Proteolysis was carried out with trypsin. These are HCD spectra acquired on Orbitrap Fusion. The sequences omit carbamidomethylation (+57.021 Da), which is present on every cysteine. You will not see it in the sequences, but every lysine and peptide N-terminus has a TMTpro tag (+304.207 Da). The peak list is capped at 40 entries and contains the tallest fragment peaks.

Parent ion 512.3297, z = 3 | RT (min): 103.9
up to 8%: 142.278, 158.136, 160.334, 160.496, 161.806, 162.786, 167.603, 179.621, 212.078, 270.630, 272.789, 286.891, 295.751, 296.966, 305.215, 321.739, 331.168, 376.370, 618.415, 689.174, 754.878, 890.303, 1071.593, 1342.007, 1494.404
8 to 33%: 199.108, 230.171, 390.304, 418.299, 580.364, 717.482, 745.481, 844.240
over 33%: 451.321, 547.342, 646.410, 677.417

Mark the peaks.
y1 at 451.32, y2 at 580.36, y3 at 677.42, b1 at 418.30, b2 at 547.34, b3 at 646.41, b4 at 745.48, a1 at 390.30, a3 at 618.42, a4 at 717.48, intact tag at 305.22

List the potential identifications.
IEVVLPEK
Confidence in the match: 0.99

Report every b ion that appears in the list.
b1, b2, b3 and b4.

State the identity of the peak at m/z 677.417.
m/z 677.417 is y3: the last 3 residues (PEK), charge 1+.

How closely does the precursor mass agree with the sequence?
Error +3.0 ppm vs. calculated m/z 512.3282.

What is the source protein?
Apoptosis-inducing factor 3 (Aifm3, D3ZF03), residues 15 to 22; it is shared, with other genes numbering 1.